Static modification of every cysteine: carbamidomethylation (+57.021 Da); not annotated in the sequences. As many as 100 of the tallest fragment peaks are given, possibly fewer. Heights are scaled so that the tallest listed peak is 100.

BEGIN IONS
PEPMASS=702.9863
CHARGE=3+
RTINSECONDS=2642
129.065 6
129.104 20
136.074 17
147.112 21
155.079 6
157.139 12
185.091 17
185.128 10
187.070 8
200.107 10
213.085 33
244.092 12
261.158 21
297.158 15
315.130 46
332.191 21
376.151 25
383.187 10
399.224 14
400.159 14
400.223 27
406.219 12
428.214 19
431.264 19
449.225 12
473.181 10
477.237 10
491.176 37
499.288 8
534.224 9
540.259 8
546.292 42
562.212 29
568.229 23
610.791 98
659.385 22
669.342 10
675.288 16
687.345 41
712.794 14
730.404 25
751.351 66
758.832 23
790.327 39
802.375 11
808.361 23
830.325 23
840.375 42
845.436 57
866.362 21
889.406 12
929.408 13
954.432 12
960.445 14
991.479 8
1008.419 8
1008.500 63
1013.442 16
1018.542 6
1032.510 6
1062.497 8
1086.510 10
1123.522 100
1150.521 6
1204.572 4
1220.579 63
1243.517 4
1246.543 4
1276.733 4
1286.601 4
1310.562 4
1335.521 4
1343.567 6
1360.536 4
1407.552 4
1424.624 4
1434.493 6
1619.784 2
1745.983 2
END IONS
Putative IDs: {"AGADIVGVNCHFDPM(ox)TCVK": "near certain, 99%"}
Elemental formula: C88H139N25O29S3
Calculated monoisotopic mass: 2105.9333 Da
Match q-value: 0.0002
Observed mass: 2105.937 Da
Labelled peaks:
b2+: 129.065
y1-H2O+: 129.104
y1+: 147.112
b4+: 315.130
a5+: 400.223
y3+: 406.219
b5+: 428.214
y11++: 712.794
y6+: 751.351
y7-CH4SO+: 802.375
y14++: 840.375
y7+: 866.362
y16++: 954.432
y8+: 1013.442
y9-CH4SO+: 1086.510
y9+: 1150.521
y10-CH4SO+: 1246.543
y11-NH3+: 1407.552

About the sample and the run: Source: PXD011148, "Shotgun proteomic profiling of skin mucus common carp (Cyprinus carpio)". The sample was sourced from Cyprinus carpio. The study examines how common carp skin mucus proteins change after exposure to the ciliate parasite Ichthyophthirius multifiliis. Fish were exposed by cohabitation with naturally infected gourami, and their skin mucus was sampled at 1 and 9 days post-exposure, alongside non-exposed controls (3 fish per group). Sample conditions: material: skin mucus; treatment: non-exposed control; group: non-exposed control. Cleaved with trypsin. MS instrument: TripleTOF 5600.